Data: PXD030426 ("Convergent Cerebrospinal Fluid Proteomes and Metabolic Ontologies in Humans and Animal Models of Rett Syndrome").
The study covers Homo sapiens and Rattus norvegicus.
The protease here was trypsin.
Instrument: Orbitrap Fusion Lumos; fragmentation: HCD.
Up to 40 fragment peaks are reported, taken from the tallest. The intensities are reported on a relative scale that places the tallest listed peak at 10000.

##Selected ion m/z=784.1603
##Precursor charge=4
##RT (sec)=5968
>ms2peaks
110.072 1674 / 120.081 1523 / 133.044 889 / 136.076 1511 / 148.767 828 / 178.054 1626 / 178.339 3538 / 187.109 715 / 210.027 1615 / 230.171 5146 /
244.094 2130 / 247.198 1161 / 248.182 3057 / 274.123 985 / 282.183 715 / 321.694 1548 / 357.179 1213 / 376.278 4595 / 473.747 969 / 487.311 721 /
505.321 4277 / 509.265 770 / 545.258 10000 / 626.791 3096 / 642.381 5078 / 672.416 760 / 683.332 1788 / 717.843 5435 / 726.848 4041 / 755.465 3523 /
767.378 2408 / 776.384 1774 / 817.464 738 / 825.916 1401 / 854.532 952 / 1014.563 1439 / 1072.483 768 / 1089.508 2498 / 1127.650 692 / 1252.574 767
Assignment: [+229.1629]-RMPC[+57.0215]AEDYLSVVLN[+0.9840]QLC[+57.0215]VLHEK[+229.1629], leaning, 70% / [+229.1629]-RMPC[+57.0215]AEDYLSVVLNQ[+0.9840]LC[+57.0215]VLHEK[+229.1629], doubtful, 20%
Protein: Albumin (ALB, P02768)
Location: 469-490
Peaks accounted for for the first candidate: imm(H) (110.072), imm(C(cam)) (133.044), imm(Y) (136.076), SV internal (187.109), tag ion (230.171), N[+0.9840]Q internal (244.094), LC[+57.0215] internal (274.123), y3++ (321.694), LN[+0.9840]Q internal (357.179), y1 (376.278), y2-H2O (487.311), y2 (505.321), b7++ (545.258), b8++ (626.791), y3 (642.381), b9++ (683.332), b10-H2O++ (717.843), b10++ (726.848), y4 (755.465), b11-H2O++ (767.378), b11++ (776.384), b12++ (825.916), y5 (854.532), y6 (1014.563), b7-NH3 (1072.483), b7 (1089.508), y7 (1127.650), b8 (1252.574)